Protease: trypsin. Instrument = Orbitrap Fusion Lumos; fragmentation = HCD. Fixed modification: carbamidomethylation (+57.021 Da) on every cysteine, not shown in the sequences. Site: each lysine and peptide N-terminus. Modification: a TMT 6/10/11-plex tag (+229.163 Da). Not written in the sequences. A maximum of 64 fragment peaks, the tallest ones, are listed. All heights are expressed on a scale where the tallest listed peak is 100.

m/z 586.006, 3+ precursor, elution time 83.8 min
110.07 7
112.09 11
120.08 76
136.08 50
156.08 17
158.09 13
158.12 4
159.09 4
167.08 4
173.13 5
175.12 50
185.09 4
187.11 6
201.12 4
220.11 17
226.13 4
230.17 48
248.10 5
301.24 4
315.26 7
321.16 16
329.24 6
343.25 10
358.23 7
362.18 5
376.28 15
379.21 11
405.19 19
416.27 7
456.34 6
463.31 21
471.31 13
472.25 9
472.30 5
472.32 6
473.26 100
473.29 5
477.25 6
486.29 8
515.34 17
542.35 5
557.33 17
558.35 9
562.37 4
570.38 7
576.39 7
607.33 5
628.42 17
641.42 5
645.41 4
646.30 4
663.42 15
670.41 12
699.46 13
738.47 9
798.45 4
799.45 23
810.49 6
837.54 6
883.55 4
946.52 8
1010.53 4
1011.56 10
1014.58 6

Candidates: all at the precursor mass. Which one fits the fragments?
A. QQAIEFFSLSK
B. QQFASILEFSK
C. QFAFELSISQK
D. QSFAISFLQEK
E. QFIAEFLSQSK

Final answer: A, QQAIEFFSLSK. Matching b and y ions: 11 for A, 4 for B, 2 for C, 3 for D and 3 for E.

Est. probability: 99%
Explained peaks: {"imm F": 120.08, "cleaved tag": 230.17, "b1": 358.23, "y1": 376.28, "y2": 463.31, "b2": 486.29, "b3": 557.33, "y3": 576.39, "y4-H2O": 645.41, "y4": 663.42, "b4": 670.41, "b5": 799.45, "y5": 810.49, "b6": 946.52}